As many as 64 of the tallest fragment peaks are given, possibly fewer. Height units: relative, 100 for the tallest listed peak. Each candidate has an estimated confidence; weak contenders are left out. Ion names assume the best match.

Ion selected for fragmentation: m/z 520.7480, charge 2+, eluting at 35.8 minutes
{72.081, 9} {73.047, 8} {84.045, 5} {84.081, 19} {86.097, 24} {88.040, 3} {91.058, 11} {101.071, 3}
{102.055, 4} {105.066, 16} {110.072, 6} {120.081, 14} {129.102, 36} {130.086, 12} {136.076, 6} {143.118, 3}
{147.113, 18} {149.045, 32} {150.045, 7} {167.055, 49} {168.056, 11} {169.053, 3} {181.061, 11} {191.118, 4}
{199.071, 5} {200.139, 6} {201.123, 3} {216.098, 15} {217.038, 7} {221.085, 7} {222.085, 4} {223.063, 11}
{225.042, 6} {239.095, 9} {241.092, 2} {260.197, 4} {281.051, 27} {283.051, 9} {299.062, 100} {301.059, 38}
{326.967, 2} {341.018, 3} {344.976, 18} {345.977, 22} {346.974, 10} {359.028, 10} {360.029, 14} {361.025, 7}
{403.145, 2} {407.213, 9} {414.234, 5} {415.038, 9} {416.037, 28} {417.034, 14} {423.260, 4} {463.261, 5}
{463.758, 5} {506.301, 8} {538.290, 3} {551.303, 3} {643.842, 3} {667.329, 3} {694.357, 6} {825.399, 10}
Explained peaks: 147.11 -> y1 +K, 260.20 -> y2 +L, 423.26 -> y3 +Y, 538.29 -> y4 +D, 667.33 -> y5 +E, 825.40 -> y7 +SA, 216.10 -> b2 +SQ, 129.10 -> y1-H2O, 130.09 -> y1-NH3, 199.07 -> b2-NH3, 84.05 -> Imm-E-H2O, 84.08 -> Imm-K-NH3, 86.10 -> Imm-L/I, 88.04 -> Imm-D, 101.07 -> Imm-Q, 102.06 -> Imm-E, 136.08 -> Imm-Y
Best hit: SQSAEDYLK
How sure: good, 90%
Mods: none | Error: -0.7 ppm | Cleavages seen: 6 of 8 | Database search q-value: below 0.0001 | From protein: Ubinuclein-2 (Ubn2, Q80WC1) | Location: 617-625 | Protein's organism: Mus musculus | Observed mass: 1039.481 Da

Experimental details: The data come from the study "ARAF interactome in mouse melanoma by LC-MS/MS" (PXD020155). Sample from Mus musculus. Sample details: strain: NRAS-mutated mouse melanoma cells; material: cultured melanoma cells; medium: HAM F-12 with 10% fetal bovine serum; extract: anti-ARAF immunoprecipitation, on-bead tryptic digest. The digest was prepared with trypsin. Spectra were acquired by HCD fragmentation; the instrument was Q Exactive HF-X.